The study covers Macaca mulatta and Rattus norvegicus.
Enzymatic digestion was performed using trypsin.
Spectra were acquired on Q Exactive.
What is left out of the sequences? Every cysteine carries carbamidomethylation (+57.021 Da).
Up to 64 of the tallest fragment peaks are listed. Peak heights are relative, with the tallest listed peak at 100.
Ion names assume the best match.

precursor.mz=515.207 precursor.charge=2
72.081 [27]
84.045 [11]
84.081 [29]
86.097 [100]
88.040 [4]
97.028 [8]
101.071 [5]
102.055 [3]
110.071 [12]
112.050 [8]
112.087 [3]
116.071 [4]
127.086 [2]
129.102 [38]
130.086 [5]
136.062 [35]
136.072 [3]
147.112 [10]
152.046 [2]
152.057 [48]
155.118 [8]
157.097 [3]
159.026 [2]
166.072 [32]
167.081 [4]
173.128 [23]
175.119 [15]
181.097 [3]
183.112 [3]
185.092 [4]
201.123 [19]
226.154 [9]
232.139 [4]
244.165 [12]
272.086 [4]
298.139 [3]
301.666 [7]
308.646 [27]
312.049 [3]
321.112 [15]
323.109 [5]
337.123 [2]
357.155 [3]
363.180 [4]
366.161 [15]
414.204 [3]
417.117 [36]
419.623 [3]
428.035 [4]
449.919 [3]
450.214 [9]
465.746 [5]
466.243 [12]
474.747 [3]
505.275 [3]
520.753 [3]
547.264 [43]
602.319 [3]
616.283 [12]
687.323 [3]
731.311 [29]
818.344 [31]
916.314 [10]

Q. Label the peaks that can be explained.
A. 86.097 -> immonium L/I | 88.040 -> immonium D | 112.087 -> immonium R-NH3 | 157.097 -> internal-PS-CO | 167.081 -> internal-PS-H2O | 173.128 -> a2+ | 175.119 -> y1+ | 183.112 -> b2-H2O+ | 185.092 -> internal-PS | 201.123 -> b2+ | 232.139 -> y2+ | 298.139 -> b3-H2O+ | 308.646 -> y6-H3PO4++ | 363.180 -> y3+ | 366.161 -> y7-H3PO4++ | 450.214 -> y4+ | 547.264 -> y5+ | 616.283 -> y6-H3PO4+ | 731.311 -> y7-H3PO4+ | 818.344 -> y8-H3PO4+ | 916.314 -> y8+

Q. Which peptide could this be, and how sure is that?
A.
  LSDS(+79.97)PSMGR	firm

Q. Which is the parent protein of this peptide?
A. Protocadherin 7 (PCDH7, I2CUP1, Macaca mulatta), residues 971 to 979 (shared; other genes: 1).

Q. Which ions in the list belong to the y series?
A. y1, y2, y3, y4, y5 and y8.

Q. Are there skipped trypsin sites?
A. None present.